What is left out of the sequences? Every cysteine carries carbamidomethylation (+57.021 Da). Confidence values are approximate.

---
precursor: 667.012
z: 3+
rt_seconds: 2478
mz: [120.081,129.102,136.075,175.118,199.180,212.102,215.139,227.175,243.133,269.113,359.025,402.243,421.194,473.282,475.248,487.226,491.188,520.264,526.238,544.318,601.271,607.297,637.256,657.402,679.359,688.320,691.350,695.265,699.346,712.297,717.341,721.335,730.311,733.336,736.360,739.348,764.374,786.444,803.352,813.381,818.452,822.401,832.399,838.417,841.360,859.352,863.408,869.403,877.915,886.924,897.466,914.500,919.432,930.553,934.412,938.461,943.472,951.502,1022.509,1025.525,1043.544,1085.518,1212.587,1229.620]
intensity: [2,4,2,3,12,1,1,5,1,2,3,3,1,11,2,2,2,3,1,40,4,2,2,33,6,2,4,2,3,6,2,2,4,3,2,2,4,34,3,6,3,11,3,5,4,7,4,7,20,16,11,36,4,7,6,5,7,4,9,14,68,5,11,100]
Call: LLENGDKWEQEIAANLR
Conf.: high, 99%
Mods: none; Formula: C87H139N25O29; Intensity explained: 77%; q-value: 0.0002
Ions assigned:
175.118 y1
199.180 a2
215.139 int LE-CO
227.175 b2
243.133 int LE
402.243 y3
473.282 y4
487.226 int GDKW
544.318 y5
607.297 b10^2+
657.402 y6
679.359 y11^2+
786.444 y7
822.401 y14^2+
877.915 y15-H2O^2+
886.924 y15^2+
897.466 y8-NH3
914.500 y8
938.461 b8-H2O
943.472 y16^2+
1025.525 y9-H2O
1043.544 y9
1085.518 b9
1212.587 y10-NH3
1229.620 y10

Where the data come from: The material is from Polytomella sp. SAG 198.80. Recorded for this sample: strain: SAG 198.80; material: cells; medium: HBP medium with butyrate (1 gC/L); time: exponential growth phase. Enzyme: trypsin. Data acquired on Q Exactive HF.